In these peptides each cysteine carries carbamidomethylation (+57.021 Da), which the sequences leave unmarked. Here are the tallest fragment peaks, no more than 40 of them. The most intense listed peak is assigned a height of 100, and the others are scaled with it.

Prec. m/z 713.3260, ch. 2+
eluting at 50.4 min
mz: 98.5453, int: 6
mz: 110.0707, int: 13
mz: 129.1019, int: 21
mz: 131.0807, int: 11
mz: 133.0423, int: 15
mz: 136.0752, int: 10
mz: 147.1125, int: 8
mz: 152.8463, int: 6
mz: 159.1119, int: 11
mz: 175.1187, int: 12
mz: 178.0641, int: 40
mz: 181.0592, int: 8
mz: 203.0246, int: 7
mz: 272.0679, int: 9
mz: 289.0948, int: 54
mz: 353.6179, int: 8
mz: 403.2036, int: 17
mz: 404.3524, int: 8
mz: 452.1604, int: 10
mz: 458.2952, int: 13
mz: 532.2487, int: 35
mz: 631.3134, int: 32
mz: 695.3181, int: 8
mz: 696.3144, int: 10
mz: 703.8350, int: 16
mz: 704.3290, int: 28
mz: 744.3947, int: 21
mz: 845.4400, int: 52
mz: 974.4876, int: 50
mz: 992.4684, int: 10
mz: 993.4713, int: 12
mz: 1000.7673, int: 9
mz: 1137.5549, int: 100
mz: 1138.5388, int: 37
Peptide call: CQYETLVENNR
How sure: confident
Mass error: +1.4 ppm; Share of listed intensity explained: 63%; Backbone bonds with an ion: 8 of 10; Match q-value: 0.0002; Stretches of unproven order: C1-Q2
Assigned peaks:
- a1, 133.0423
- imm(Y), 136.0752
- y1, 175.1187
- b2-NH3, 272.0679
- b2, 289.0948
- y3, 403.2036
- b3, 452.1604
- y4, 532.2487
- y5, 631.3134
- parent-H2O++, 704.3290
- y6, 744.3947
- y7, 845.4400
- y8, 974.4876
- y9, 1137.5549

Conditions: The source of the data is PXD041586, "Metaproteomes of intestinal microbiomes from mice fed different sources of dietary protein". Conditions of this sample: strain: C57BL/6J; material: feces; treatment: 20% casein protein diet. Digestion protease: trypsin. Spectra were recorded on Q Exactive HF using HCD fragmentation.